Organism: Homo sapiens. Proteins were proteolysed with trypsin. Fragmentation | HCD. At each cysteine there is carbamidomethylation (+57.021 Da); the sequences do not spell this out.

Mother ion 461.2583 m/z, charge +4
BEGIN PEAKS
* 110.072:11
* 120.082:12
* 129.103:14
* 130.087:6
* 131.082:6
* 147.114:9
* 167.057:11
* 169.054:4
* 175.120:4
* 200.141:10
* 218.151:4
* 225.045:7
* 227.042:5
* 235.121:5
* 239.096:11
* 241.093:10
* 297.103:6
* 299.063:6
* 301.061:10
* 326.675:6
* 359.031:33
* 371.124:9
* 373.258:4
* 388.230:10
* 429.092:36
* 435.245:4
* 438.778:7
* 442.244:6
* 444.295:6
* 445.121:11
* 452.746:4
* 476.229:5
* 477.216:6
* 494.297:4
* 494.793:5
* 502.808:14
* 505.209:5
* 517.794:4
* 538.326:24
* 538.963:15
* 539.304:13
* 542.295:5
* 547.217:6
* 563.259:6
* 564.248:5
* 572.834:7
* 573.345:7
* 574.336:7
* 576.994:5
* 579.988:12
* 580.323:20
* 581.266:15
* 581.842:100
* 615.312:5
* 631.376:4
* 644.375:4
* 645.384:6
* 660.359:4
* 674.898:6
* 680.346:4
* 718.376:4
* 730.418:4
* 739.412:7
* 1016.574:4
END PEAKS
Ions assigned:
mz,ion
147.114,y1
218.151,y2
438.778,y7^2
502.808,y8^2
538.326,y9^2
581.842,y10^2
388.230,y10^3
631.376,y11^2
674.898,y12^2
538.963,y14^3
581.266,b5
680.346,b6
542.295,b14^3
129.103,y1-H2O
130.087,y1-NH3
494.297,y8-NH3^2
572.834,y10-H2O^2
730.418,y13-H2O^2
476.229,b4-H2O
477.216,b4-NH3
563.259,b5-H2O
564.248,b5-NH3
200.141,a2
110.072,imm(H)
120.082,imm(F)
Proposed peptides:
1) NIHESVSAQIRKNFAK, very strong, 99%
PTMs: none
Formula: C80H132N26O24
Cleavages seen: 9 of 15
Protein match: Calcium/calmodulin-dependent protein kinase type 1D (CAMK1D, Q8IU85)
Organism: Homo sapiens